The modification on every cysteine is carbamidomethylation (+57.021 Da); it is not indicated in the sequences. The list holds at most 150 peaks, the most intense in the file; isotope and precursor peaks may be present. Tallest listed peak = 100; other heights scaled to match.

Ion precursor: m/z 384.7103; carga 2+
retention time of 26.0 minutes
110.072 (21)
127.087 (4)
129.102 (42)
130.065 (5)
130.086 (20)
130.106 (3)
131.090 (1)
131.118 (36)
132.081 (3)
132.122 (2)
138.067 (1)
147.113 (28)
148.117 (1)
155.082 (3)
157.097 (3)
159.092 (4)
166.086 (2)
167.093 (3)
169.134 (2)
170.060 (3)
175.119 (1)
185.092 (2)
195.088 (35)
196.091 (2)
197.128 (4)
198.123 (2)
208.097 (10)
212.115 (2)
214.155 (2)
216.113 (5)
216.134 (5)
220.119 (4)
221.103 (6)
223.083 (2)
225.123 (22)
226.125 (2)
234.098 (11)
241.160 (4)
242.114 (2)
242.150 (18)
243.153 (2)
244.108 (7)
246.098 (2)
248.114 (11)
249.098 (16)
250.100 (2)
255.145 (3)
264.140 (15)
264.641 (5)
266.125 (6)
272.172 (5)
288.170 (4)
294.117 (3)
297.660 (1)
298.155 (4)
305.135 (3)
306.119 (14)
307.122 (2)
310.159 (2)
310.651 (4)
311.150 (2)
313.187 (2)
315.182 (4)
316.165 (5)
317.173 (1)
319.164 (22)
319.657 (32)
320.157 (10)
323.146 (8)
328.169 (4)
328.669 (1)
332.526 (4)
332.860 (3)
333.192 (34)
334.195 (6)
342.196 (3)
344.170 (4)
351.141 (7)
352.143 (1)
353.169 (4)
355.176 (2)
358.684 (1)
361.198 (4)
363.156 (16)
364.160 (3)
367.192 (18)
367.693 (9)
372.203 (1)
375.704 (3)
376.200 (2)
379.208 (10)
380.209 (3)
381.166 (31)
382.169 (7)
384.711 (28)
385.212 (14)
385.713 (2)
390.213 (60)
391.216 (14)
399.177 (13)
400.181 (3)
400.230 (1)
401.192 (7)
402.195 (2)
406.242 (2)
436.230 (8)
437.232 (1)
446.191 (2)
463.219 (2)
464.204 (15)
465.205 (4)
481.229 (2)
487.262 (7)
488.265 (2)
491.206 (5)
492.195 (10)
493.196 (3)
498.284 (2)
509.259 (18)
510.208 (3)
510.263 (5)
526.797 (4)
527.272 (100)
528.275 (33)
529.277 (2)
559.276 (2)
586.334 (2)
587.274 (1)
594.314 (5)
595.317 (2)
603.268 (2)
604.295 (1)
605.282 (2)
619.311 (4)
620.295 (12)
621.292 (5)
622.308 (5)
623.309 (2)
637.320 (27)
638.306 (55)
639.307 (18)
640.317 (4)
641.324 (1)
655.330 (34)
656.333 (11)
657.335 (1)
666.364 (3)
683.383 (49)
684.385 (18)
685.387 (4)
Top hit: IQHGWK (near certain)
Molecular formula: C36H53N11O8
Intensity explained: 61%
Order not fixed by the main ion series: none
Peak identities: 110.07 = H immonium; 129.10 = y1-H2O; 130.09 = y1-NH3; 130.11 = y1-H2O 13C; 131.09 = y1-NH3 13C; 147.11 = y1; 148.12 = y1 13C; 159.09 = W immonium; 167.09 = HG-CO internal; 195.09 = HG internal; 196.09 = HG internal 13C; 214.16 = a2; 216.11 = GW-CO internal; 225.12 = b2-NH3; 226.13 = b2-NH3 13C; 242.15 = b2; 243.15 = b2 13C; 244.11 = GW internal; 264.14 = y4^2+; 264.64 = y4^2+ 13C; 266.13 = QH internal; 315.18 = y2-H2O; 316.17 = y2-NH3; 319.66 = y5-NH3^2+; 320.16 = y5-NH3^2+ 13C; 323.15 = QHG internal; 328.17 = y5^2+; 328.67 = y5^2+ 13C; 333.19 = y2; 334.20 = y2 13C; 361.20 = b3-H2O; 372.20 = y3-H2O; 375.70 = p-H2O^2+; 376.20 = p-NH3^2+; 379.21 = b3; 380.21 = b3 13C; 381.17 = HGW internal; 382.17 = HGW internal 13C; 384.71 = p^2+; 385.21 = p^2+ 13C; 385.71 = p^2+ 13C2; 390.21 = y3; 391.22 = y3 13C; 436.23 = b4; 437.23 = b4 13C; 509.26 = y4-H2O; 510.26 = y4-H2O 13C; 527.27 = y4; 528.28 = y4 13C; 529.28 = y4 13C2; 594.31 = a5; 595.32 = a5 13C; 604.30 = b5-H2O; 605.28 = b5-NH3; 622.31 = b5; 623.31 = b5 13C; 638.31 = y5-NH3; 639.31 = y5-NH3 13C; 655.33 = y5; 656.33 = y5 13C; 657.34 = y5 13C2
Probably co-isolated: VGPSKPVSQPR [z=3] - 157.10 = b2; 175.12 = y1; 272.17 = y2; 400.23 = y3; 487.26 = y4; 586.33 = y5; 683.38 = y6

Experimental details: organism=Homo sapiens. Enzyme used for proteolysis: trypsin. Precursors were fragmented using HCD.